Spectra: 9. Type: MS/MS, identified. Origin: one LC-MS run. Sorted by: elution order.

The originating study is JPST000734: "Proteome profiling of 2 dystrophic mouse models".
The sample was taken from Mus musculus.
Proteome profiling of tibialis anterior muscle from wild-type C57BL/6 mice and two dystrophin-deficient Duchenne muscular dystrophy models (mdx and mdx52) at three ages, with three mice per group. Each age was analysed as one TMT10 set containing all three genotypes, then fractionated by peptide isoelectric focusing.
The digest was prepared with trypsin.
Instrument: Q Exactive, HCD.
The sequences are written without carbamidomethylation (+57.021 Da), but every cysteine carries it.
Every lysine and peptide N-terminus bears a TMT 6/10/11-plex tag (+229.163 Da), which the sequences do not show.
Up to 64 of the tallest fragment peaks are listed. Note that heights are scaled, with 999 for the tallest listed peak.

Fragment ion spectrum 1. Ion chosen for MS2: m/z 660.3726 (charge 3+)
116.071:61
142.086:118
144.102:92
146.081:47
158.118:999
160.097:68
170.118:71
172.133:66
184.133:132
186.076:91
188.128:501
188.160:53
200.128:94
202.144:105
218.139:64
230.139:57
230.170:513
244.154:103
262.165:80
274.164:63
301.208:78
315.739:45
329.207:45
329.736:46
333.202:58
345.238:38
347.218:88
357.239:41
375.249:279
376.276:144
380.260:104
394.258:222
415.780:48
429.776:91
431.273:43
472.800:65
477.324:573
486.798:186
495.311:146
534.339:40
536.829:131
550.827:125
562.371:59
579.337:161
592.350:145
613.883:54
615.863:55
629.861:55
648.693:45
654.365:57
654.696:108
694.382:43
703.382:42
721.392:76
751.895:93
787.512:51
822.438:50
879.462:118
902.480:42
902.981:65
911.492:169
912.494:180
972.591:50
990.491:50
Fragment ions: 230.170 cleaved tag, 301.208 b1, 329.736 b2^2, 376.276 y1, 394.258 b3^2, 429.776 b4^2, 477.324 y2, 486.798 b5^2, 550.827 b6^2, 579.337 b7^2, 592.350 y3, 629.861 b8^2, 654.365 p-18^3, 654.696 p-17^3, 694.382 b9^2, 703.382 y4-18, 721.392 y4, 751.895 b10^2, 787.512 b3, 822.438 y5, 879.462 y6, 972.591 b5, 990.491 y7-17
Rank 1: AKEANQGTEDTK (prob. 0.99)
Elemental formula: C75[13C]12H146N19[15N]3O29 | Theoretical neutral mass: 1978.0940 Da

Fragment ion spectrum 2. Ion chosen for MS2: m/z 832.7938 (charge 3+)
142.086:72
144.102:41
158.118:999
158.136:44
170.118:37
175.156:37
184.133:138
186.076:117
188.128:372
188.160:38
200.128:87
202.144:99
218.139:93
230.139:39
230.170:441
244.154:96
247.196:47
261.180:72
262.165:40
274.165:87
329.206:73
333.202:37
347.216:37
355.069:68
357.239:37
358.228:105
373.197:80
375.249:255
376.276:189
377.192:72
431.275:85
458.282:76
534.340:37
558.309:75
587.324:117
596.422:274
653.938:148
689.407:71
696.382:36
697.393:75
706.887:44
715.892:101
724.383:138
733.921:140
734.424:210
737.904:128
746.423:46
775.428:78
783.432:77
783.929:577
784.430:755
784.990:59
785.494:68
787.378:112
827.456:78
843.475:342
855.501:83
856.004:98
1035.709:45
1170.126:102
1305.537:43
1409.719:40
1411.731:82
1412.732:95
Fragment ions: 230.170 cleaved tag, 358.228 b1, 376.276 y1, 558.309 b3, 596.422 y4^2, 653.938 y5^2, 787.378 b5, 855.501 y9^2, 856.004 y9^2 M+1, 1305.537 b10
Rank 1: QAENDSSNDDKTKK (prob. 0.90)
Elemental formula: C93[13C]16H182N24[15N]4O37 | Theoretical neutral mass: 2495.3639 Da

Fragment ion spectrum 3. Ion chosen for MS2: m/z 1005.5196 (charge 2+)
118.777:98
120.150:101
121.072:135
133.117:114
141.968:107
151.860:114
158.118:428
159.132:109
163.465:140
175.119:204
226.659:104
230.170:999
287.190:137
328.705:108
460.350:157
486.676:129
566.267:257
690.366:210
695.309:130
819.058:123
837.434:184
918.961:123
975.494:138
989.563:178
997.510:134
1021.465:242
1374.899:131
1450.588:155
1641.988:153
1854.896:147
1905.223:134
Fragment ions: 175.119 y1, 230.170 cleaved tag, 287.190 b1, 566.267 y4, 695.309 y5, 989.563 b5, 1021.465 y8
Rank 1: GSEEKPTQENNYR (prob. 0.90)
Elemental formula: C79[13C]8H138N22[15N]2O30 | Theoretical neutral mass: 2009.0220 Da

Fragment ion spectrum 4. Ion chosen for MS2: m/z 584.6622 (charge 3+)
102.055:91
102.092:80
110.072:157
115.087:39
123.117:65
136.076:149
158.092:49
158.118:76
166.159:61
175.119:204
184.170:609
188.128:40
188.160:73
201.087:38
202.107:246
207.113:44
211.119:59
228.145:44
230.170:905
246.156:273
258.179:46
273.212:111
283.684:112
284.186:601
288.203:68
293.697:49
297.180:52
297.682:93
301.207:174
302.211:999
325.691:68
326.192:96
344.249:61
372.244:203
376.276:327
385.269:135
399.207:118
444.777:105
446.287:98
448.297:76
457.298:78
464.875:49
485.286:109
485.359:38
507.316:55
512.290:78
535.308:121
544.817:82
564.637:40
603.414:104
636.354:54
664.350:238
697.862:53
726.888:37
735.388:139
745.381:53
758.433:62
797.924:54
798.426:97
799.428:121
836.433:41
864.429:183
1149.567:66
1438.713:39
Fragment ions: 102.055 immonium E, 136.076 immonium Y, 230.170 cleaved tag, 258.179 y2-17^2, 273.212 a1, 293.697 y3-17^2, 301.207 b1, 302.211 y3^2, 344.249 a2, 372.244 b2, 376.276 y1, 444.777 y6^2, 507.316 a3, 535.308 b3, 544.817 y8^2, 603.414 y3, 636.354 a4, 664.350 b4, 735.388 b5, 758.433 y5-17, 836.433 a6, 864.429 b6, 1149.567 b9
Rank 1: AAYEAELGDARK (prob. 0.99)
Elemental formula: C71[13C]8H128N18[15N]2O24 | Theoretical neutral mass: 1750.9619 Da

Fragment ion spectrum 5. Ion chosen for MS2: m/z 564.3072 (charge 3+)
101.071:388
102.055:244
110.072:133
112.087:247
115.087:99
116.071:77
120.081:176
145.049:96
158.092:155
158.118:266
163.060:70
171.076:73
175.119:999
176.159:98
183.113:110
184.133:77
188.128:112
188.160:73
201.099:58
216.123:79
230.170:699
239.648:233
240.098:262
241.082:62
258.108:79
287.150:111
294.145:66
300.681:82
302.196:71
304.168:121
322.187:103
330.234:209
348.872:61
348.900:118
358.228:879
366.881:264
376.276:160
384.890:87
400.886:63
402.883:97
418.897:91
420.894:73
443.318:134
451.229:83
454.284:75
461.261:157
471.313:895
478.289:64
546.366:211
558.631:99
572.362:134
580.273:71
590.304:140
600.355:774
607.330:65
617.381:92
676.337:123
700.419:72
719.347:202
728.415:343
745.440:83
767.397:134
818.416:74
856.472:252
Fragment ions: 101.071 immonium Q, 102.055 immonium E, 112.087 immonium R-17, 120.081 immonium F, 158.092 y1-17, 175.119 y1, 230.170 cleaved tag, 239.648 y3^2, 240.098 int(EQ-18), 258.108 int(EQ), 304.168 y4^2, 330.234 a1, 358.228 b1, 443.318 a2, 454.284 b2-17, 461.261 y3-17, 471.313 b2, 478.289 y3, 558.631 p-17^3, 572.362 a3, 590.304 y4-17, 600.355 b3, 607.330 y4, 700.419 a4, 719.347 y5-17, 728.415 b4, 818.416 y6-17, 856.472 b5
Rank 1: QLEQQVEEFRR (prob. 0.99)
Elemental formula: C70[13C]4H120N21[15N]O23 | Theoretical neutral mass: 1689.9001 Da

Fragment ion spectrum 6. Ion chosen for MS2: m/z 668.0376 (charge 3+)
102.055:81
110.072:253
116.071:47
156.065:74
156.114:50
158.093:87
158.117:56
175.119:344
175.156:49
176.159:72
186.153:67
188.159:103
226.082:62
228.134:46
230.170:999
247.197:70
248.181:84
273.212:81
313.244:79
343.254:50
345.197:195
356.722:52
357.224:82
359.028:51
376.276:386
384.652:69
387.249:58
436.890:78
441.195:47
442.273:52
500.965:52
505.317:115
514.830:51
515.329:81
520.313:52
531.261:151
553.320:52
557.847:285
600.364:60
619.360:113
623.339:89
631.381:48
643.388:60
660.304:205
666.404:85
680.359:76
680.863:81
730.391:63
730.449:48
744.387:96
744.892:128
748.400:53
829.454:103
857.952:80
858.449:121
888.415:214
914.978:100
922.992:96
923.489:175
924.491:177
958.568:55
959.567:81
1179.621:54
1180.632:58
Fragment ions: 102.055 immonium E, 158.093 y1-17, 175.119 y1, 230.170 cleaved tag, 345.197 b1, 515.329 y4, 531.261 b3, 557.847 y7^2, 600.364 int(KNQ), 623.339 b7^2, 643.388 y5, 660.304 b4, 680.359 b8^2, 680.863 b8^2 M+1, 744.387 b9^2, 744.892 b9^2 M+1, 829.454 y12^2, 857.952 b11^2, 858.449 b11^2 M+1, 888.415 b6
Rank 1: DGEEIDKNQINIR (prob. 0.99)
Elemental formula: C79[13C]8H146N22[15N]2O29 | Theoretical neutral mass: 2001.0897 Da

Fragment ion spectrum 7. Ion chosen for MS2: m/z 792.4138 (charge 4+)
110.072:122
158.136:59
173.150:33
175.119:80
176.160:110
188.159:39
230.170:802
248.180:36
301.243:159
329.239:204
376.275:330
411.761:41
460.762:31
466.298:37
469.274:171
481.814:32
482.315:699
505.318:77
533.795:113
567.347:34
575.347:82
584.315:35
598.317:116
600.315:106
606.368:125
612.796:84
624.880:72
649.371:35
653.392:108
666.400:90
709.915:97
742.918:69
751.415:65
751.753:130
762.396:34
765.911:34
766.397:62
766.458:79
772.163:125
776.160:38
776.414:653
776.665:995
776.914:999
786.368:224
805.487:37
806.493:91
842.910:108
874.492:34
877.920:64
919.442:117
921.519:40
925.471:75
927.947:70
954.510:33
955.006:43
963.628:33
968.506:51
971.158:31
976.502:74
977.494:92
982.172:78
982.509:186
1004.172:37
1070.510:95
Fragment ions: 110.072 immonium H, 230.170 cleaved tag, 301.243 a1, 329.239 b1, 376.275 y1, 411.761 b5^2, 460.762 b6-17^2, 466.298 b2, 469.274 b6^2, 482.315 y4^2, 505.318 y2, 533.795 b7^2, 567.347 b3, 575.347 y6^2, 598.317 b8^2, 606.368 y3, 624.880 y7^2, 776.414 p-64^4, 776.665 p-64^4 M+1, 776.914 p-64^4 M+2, 786.368 b11^2, 805.487 b5-17, 842.910 b12^2, 877.920 b13-17^2, 963.628 y4
Rank 1: VHTVRDEECSELSM[Oxidation]VADKTEK (prob. 0.99)
Elemental formula: C124[13C]12H227N32[15N]3O46S2 | Theoretical neutral mass: 3165.6254 Da

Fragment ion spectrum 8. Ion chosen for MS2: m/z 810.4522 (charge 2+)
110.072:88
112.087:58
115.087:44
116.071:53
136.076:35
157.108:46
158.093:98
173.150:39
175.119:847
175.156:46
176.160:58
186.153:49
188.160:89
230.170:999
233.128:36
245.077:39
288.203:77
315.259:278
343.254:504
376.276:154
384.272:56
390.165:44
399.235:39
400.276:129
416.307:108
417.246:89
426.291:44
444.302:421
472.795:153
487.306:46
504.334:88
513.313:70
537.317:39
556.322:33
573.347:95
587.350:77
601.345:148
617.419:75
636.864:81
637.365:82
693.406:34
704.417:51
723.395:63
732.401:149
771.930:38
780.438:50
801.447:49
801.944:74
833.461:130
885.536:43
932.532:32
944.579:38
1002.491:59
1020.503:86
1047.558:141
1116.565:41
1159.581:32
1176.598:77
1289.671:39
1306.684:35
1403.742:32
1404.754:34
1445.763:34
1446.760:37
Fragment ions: 112.087 immonium R-17, 136.076 immonium Y, 157.108 y1-18, 158.093 y1-17, 175.119 y1, 230.170 cleaved tag, 245.077 int(DE), 315.259 a1, 343.254 b1, 390.165 int(PYE), 399.235 int(ELR), 416.307 a2, 426.291 b2-18, 444.302 b2, 556.322 y4-17, 573.347 y4, 704.417 b4, 723.395 b10^2, 801.447 p-18^2, 801.944 p-17^2, 833.461 b5, 932.532 b6, 1047.558 b7, 1159.581 y9-17, 1176.598 b8, 1289.671 b9
Rank 1: LTPYEVDELRR (prob. 0.99)
Elemental formula: C69[13C]4H119N18[15N]O22 | Theoretical neutral mass: 1618.8882 Da

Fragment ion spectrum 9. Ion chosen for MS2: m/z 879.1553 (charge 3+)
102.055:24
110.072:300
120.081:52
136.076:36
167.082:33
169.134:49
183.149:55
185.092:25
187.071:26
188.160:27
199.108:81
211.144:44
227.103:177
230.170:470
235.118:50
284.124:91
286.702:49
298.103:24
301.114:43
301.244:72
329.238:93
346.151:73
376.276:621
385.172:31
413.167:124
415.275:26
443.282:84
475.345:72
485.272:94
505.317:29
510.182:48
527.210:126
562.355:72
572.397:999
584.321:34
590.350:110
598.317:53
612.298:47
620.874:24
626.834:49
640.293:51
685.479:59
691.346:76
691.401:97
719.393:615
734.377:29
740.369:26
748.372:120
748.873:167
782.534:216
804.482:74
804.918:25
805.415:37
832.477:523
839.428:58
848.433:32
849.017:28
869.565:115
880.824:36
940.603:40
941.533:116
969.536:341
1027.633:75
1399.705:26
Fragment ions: 102.055 immonium E, 110.072 immonium H, 120.081 immonium F, 167.082 int(SP-18), 183.149 int(PL-28), 185.092 int(SP), 187.071 int(EG), 199.108 int(PE-28), 211.144 int(PL), 227.103 int(PE), 230.170 cleaved tag, 235.118 int(HP), 284.124 int(PEG), 286.702 y3^2, 301.114 int(GEN), 301.244 a1, 329.238 b1, 376.276 y1, 413.167 int(PEGE), 443.282 b2, 475.345 y2, 485.272 b6^2, 505.317 y8-18^2, 527.210 int(PEGEN), 562.355 a3, 572.397 y3, 590.350 b3, 598.317 b8^2, 626.834 b9^2, 640.293 int(PEGENI), 685.479 y4, 691.346 b10^2, 691.401 a4, 719.393 b4, 748.372 b11^2, 748.873 b11^2 M+1, 782.534 y5, 804.482 a5, 804.918 b12^2, 805.415 b12^2 M+1, 832.477 b5, 839.428 b13-18^2, 848.433 b13^2, 869.565 y6, 940.603 y7, 969.536 b6, 1027.633 y8
Rank 1: VNFEIHPEGENISASPLPVK (prob. 0.99)
Elemental formula: C114[13C]8H193N27[15N]2O35 | Theoretical neutral mass: 2634.4423 Da